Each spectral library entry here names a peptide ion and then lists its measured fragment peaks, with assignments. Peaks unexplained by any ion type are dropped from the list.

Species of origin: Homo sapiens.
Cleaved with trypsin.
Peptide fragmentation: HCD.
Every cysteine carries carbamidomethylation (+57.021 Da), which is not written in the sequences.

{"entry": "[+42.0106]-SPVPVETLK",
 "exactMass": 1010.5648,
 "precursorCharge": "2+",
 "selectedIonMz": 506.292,
 "peakList": {"129.10": [4, "y1-18"],"147.11": [3, "y1"],"169.13": [3, "internal-PV-28"],"197.13": [4, "internal-PV"],"199.11": [4, "a2"],"209.09": [40, "b2-18"],"227.10": [5, "b2"],"237.13": [2, "y4-17(2+)"],"308.16": [24, "b3-18"],"326.17": [5, "b3"],"343.71": [12, "y6(2+)"],"393.24": [7, "y7(2+)"],"441.77": [7, "y8(2+)"],"490.29": [3, "y4"],"497.29": [19, "precursor-18(2+)"],"686.41": [100, "y6"],"785.48": [34, "y7"],"882.53": [1, "y8"]}}
Probability: 0.98

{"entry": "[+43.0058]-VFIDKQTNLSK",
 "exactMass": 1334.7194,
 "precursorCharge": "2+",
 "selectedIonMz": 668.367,
 "peakList": {"115.09": [42, "a1"],"120.08": [100, "F immonium"],"129.10": [57, "y1-18"],"130.09": [19, "y1-17"],"143.08": [42, "b1"],"147.11": [26, "y1"],"216.13": [10, "y2-18"],"233.16": [19, "internal-FI-28"],"234.14": [32, "y2"],"244.13": [11, "internal-DK"],"261.16": [6, "internal-FI"],"290.15": [38, "b2"],"347.23": [7, "y3"],"376.19": [8, "internal-FID"],"461.27": [8, "y4"],"467.26": [8, "y8(2+)"],"523.80": [7, "y9(2+)"],"562.32": [17, "y5"],"597.33": [15, "y10(2+)"],"672.37": [6, "y6-18"],"673.36": [8, "y6-17"],"690.38": [13, "y6"],"818.47": [15, "y7"],"916.48": [6, "y8-17"],"933.50": [35, "y8"],"1046.58": [15, "y9"]}}
Probability: 0.99